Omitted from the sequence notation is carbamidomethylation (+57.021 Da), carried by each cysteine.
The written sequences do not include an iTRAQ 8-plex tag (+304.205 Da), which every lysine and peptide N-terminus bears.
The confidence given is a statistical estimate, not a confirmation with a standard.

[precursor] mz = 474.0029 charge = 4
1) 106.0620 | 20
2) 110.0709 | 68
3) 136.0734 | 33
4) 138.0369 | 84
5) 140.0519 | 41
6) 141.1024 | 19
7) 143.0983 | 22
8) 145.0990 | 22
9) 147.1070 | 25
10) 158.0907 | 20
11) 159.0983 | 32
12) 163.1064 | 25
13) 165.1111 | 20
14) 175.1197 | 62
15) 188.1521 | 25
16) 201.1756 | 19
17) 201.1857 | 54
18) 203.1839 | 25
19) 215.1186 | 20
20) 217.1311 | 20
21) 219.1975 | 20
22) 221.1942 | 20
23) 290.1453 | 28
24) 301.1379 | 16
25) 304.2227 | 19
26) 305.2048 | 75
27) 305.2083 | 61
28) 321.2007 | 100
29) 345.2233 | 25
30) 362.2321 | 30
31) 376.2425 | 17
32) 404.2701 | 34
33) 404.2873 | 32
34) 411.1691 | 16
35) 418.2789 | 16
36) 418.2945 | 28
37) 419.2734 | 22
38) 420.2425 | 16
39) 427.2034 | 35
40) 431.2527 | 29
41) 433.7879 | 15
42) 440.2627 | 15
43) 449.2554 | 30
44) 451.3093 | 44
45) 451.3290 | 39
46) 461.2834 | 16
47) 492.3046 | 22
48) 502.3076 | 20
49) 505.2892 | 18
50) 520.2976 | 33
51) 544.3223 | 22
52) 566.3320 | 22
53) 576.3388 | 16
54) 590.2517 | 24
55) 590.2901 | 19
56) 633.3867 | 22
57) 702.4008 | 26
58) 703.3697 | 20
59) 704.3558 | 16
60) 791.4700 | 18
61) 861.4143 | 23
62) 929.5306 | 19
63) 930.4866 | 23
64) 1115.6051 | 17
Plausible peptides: {"GSALSALQGTNDEIGR": "90%"}
Molecular formula: C71[13C]7H133N24[15N]O29; Theoretical neutral mass: 1891.9906 Da; Precursor error: -4.3 ppm; Bond coverage: 7 of 15; Observed mass: 1891.982 Da
Peak identities:
1) 106.0620 | 20 [unknown]
2) 110.0709 | 68 [unknown]
3) 136.0734 | 33 [unknown]
4) 138.0369 | 84 [unknown]
5) 140.0519 | 41 [unknown]
6) 141.1024 | 19 [unknown]
7) 143.0983 | 22 [unknown]
8) 145.0990 | 22 [unknown]
9) 147.1070 | 25 [unknown]
10) 158.0907 | 20 [y1-NH3]
11) 159.0983 | 32 [unknown]
12) 163.1064 | 25 [unknown]
13) 165.1111 | 20 [unknown]
14) 175.1197 | 62 [y1]
15) 188.1521 | 25 [unknown]
16) 201.1756 | 19 [unknown]
17) 201.1857 | 54 [unknown]
18) 203.1839 | 25 [unknown]
19) 215.1186 | 20 [unknown]
20) 217.1311 | 20 [unknown]
21) 219.1975 | 20 [unknown]
22) 221.1942 | 20 [unknown]
23) 290.1453 | 28 [unknown]
24) 301.1379 | 16 [unknown]
25) 304.2227 | 19 [unknown]
26) 305.2048 | 75 [unknown]
27) 305.2083 | 61 [unknown]
28) 321.2007 | 100 [unknown]
29) 345.2233 | 25 [y3]
30) 362.2321 | 30 [b1]
31) 376.2425 | 17 [unknown]
32) 404.2701 | 34 [unknown]
33) 404.2873 | 32 [unknown]
34) 411.1691 | 16 [unknown]
35) 418.2789 | 16 [unknown]
36) 418.2945 | 28 [unknown]
37) 419.2734 | 22 [unknown]
38) 420.2425 | 16 [unknown]
39) 427.2034 | 35 [unknown]
40) 431.2527 | 29 [b2-H2O]
41) 433.7879 | 15 [unknown]
42) 440.2627 | 15 [unknown]
43) 449.2554 | 30 [unknown]
44) 451.3093 | 44 [unknown]
45) 451.3290 | 39 [unknown]
46) 461.2834 | 16 [unknown]
47) 492.3046 | 22 [a3]
48) 502.3076 | 20 [unknown]
49) 505.2892 | 18 [unknown]
50) 520.2976 | 33 [b3]
51) 544.3223 | 22 [unknown]
52) 566.3320 | 22 [unknown]
53) 576.3388 | 16 [unknown]
54) 590.2517 | 24 [unknown]
55) 590.2901 | 19 [unknown]
56) 633.3867 | 22 [b4]
57) 702.4008 | 26 [b5-H2O]
58) 703.3697 | 20 [unknown]
59) 704.3558 | 16 [unknown]
60) 791.4700 | 18 [b6]
61) 861.4143 | 23 [y8]
62) 929.5306 | 19 [unknown]
63) 930.4866 | 23 [unknown]
64) 1115.6051 | 17 [unknown]

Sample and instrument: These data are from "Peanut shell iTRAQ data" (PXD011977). This sample is of Arachis hypogaea origin. Sample conditions: run type: fraction series; material: shell; extract: high-pH reversed-phase peptide fraction; itraq channels: mixed treatment conditions. The protein sample was treated with trypsin for digestion. MS/MS acquired on TripleTOF 5600.